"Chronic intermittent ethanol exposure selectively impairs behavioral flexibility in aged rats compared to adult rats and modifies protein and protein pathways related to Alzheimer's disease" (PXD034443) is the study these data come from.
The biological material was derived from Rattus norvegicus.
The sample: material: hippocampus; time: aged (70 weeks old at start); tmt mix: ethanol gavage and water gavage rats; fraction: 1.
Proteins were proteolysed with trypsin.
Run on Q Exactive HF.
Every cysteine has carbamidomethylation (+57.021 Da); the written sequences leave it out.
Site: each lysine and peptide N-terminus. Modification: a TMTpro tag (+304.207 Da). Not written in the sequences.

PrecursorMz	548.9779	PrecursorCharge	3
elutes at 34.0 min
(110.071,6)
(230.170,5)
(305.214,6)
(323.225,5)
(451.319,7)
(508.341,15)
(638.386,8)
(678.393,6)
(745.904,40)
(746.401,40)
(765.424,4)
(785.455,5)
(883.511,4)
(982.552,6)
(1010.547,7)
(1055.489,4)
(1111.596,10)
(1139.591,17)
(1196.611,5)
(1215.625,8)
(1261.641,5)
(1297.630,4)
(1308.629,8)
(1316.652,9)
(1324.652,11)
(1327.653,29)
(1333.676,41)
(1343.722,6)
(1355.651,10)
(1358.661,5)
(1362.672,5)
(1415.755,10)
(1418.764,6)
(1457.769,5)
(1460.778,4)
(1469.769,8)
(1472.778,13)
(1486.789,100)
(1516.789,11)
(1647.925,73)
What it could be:
  RSESPFEGK - probable, 90%
Elemental formula: C60[13C]14H119N15[15N]4O22
Mass error: -0.6 ppm
Intensity explained: 12%
Bonds covered: 2 of 8
Observed mass: 1643.912 Da
Stretches of unproven order: R1-E7
Peak identities:
- tag ion, 305.214
- y1, 451.319
- y2, 508.341
- b4-H2O, 746.401